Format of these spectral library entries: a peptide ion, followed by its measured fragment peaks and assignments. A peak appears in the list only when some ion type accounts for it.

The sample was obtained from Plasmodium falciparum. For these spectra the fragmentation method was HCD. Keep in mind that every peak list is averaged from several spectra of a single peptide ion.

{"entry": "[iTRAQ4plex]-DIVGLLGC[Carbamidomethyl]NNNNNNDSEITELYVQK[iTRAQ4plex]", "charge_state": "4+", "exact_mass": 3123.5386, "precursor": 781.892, "mz": [642.397, 291.216, 681.408, 529.312, 518.344, 136.076, 419.275, 402.248, 472.291, 755.481, 373.221, 794.492, 229.094, 401.265, 102.055, 1024.583, 228.135, 614.402, 230.078, 260.137, 231.098, 145.109, 215.140, 923.533, 812.501, 197.129, 200.140, 213.088, 444.295, 345.227, 344.183, 326.172, 133.043, 199.072, 202.083, 217.083, 101.071], "abundance": [100, 89, 78, 76, 75, 71, 55, 52, 43, 43, 30, 28, 26, 22, 20, 19, 19, 18, 17, 17, 17, 16, 13, 13, 12, 12, 10, 10, 9, 9, 8, 8, 7, 7, 6, 6, 6], "label": ["b5", "y1", "y4", "b4", "y3", "Y immonium", "y2", "y2-NH3", "b3", "b6", "b2", "y5", "internal NN", "y2-H2O", "E immonium", "y7", "internal VQ", "a5", "internal ND", "b1", "internal TE", "cleaved tag", "internal IT", "y6", "b7", "internal IT-H2O", "internal VQ-CO", "internal TE-H2O", "a3", "a2", "internal EIT", "internal EIT-H2O", "C(cam) immonium", "internal SE-H2O", "internal ND-CO", "internal SE", "Q immonium"]}
Match confidence: very strong, 99%

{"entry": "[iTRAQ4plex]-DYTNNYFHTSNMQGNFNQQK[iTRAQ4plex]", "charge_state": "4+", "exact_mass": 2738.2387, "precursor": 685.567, "mz": [291.216, 136.076, 110.072, 751.331, 402.248, 145.109, 229.094, 104.053, 915.400, 530.308, 742.825, 184.073, 419.276, 742.328, 661.381, 101.071, 260.138, 202.083, 216.099, 600.270, 1062.470, 650.793, 638.290, 401.266, 816.850, 644.352], "abundance": [100, 72, 40, 26, 25, 24, 17, 15, 15, 14, 13, 13, 12, 12, 11, 10, 10, 9, 8, 8, 8, 8, 7, 7, 6, 6], "label": ["y1", "Y immonium", "H immonium", "b11²⁺", "y2-NH3", "cleaved tag", "internal NN", "M immonium", "b6", "y3-NH3", "b11-H2O²⁺ 13C", "internal SN-H2O", "y2", "b11-H2O²⁺", "y4", "Q immonium", "b1", "internal SN", "internal TN", "b8²⁺", "b7", "b9²⁺", "b4", "y2-H2O", "b12²⁺", "y4-NH3"]}
Match confidence: very strong, 99%

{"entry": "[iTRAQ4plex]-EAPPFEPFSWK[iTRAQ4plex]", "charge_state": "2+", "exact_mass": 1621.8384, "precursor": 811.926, "mz": [291.215, 808.448, 145.108, 274.152, 471.224, 564.327, 477.295, 246.157, 345.189, 374.171, 342.180, 639.837, 521.284, 442.242, 1181.610], "abundance": [100, 58, 48, 44, 34, 33, 30, 27, 25, 18, 14, 13, 11, 9, 9], "label": ["y1", "y5", "cleaved tag", "b1", "internal PPFE", "y3", "y2", "a1", "b2", "internal PFE", "internal PPF", "y9²⁺", "b4-H2O", "b3", "y8"]}
Match confidence: very strong, 99%